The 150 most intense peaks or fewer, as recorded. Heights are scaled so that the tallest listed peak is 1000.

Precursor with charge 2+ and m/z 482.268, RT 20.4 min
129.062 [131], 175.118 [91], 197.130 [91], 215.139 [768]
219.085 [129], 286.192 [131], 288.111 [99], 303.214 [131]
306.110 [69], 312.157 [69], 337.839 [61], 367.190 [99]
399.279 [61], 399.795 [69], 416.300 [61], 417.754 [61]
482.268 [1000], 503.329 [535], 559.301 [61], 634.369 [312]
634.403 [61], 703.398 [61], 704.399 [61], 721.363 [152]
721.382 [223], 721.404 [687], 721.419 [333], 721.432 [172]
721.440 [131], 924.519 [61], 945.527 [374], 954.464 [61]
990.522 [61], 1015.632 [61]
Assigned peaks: 175.118 (y1+), 303.214 (y2+), 416.300 (y3+), 503.329 (y4+), 634.369 (y5+), 721.404 (y6+), 417.754 (y7++), 286.192 (y2-NH3+), 399.279 (y3-NH3+), 703.398 (y6-H2O+), 312.157 (b3-H2O+), 215.139 (a2+), 482.268 (precursor++), 306.110 (internal SMS)
Call: EISMSIKR (almost certain, 99%)
Modifications: none; Molecular formula: C40H74N12O13S; Calculated mass: 962.5219 Da; Explained intensity: 62%; Source protein: Small ribosomal subunit protein uS13 (rpsM, P0A7T1); Position in protein: 72-79; Species: Escherichia coli; Stretches of unproven order: none

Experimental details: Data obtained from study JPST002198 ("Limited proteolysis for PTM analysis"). Peptides were generated by digestion with trypsin. The peptides were measured on TripleTOF 5600.